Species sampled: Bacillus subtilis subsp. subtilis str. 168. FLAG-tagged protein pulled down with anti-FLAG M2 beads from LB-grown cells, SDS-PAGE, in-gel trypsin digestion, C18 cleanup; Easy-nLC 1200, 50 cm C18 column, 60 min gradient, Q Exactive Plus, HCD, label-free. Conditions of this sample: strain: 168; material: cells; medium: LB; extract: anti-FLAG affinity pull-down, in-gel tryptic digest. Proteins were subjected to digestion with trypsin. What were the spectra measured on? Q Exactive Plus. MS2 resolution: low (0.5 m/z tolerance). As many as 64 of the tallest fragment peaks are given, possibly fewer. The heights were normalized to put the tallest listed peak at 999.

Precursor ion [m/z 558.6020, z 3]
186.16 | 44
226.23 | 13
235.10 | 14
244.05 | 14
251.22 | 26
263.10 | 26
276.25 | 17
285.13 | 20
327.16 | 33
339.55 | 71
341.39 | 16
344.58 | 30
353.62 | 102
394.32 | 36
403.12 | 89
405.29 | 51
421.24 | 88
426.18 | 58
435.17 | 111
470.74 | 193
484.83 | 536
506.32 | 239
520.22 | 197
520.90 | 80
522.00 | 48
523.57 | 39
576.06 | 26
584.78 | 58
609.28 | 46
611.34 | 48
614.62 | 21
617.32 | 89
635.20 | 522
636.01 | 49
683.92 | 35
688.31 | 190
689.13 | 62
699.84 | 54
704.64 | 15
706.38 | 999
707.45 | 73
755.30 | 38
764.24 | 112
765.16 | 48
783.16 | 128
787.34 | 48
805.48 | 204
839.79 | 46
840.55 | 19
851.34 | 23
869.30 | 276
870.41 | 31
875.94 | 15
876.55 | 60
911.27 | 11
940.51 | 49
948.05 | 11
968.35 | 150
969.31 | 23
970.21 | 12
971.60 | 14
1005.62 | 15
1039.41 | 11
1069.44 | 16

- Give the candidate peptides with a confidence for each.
  GKEEVYYVAETEEK - 99%

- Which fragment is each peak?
  * 186.16 = b2
* 353.62 = b6²⁺ or y6²⁺
* 403.12 = y7²⁺
* 405.29 = y3
* 435.17 = b7²⁺
* 484.83 = y8²⁺ or b8²⁺
* 506.32 = y4
* 520.22 = b9²⁺
* 584.78 = b10²⁺
* 617.32 = y5-H2O
* 635.20 = y5
* 636.01 = y5 isotope
* 688.31 = b6-H2O or y6-H2O
* 699.84 = b12²⁺
* 706.38 = y6 or b6
* 764.24 = b13²⁺
* 787.34 = y7-H2O
* 805.48 = y7
* 851.34 = b7-H2O
* 869.30 = b7
* 870.41 = b7 isotope
* 968.35 = y8 or b8

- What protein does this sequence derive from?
  Replication initiation factor RepA (repA, Q84BM6), residues 33 to 46.